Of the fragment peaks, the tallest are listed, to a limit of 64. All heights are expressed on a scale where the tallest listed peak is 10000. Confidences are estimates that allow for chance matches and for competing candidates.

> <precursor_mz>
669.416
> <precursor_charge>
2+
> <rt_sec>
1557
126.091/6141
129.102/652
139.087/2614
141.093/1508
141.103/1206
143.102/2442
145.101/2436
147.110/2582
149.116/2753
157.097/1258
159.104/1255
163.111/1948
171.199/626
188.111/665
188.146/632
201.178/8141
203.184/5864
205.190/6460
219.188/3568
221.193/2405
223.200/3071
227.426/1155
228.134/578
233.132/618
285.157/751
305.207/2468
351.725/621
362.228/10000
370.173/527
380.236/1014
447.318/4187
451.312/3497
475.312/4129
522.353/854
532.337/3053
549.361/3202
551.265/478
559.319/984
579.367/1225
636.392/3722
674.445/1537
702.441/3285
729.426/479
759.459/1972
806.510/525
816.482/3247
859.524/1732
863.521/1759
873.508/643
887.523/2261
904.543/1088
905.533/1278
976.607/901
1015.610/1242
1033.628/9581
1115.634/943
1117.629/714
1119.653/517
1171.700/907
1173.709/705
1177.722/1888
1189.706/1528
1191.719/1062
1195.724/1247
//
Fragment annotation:
451.312  y1
579.367  y2
636.392  y3
863.521  y5
976.607  y6
362.228  b1
475.312  b2
702.441  b4
759.459  b5
887.523  b6
447.318  a2
674.445  a4
859.524  a6
305.207  whole tag
Best hit: [iTRAQ8plex]-GILNGQK[iTRAQ8plex]
How sure: fairly high
Not ruled out: none found
Mods: an iTRAQ 8-plex tag on the N-terminus and an iTRAQ 8-plex tag on K7 | Formula: C45[13C]14H104N16[15N]2O16 | Theoretical neutral mass: 1336.8288 Da | Explained intensity: 30% | Bonds covered: 5 of 6 | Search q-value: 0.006

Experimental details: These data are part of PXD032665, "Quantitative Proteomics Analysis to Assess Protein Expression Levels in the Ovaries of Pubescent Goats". Species: Capra hircus. Enzyme: trypsin. The mass spectrometer used for acquisition was Q Exactive HF.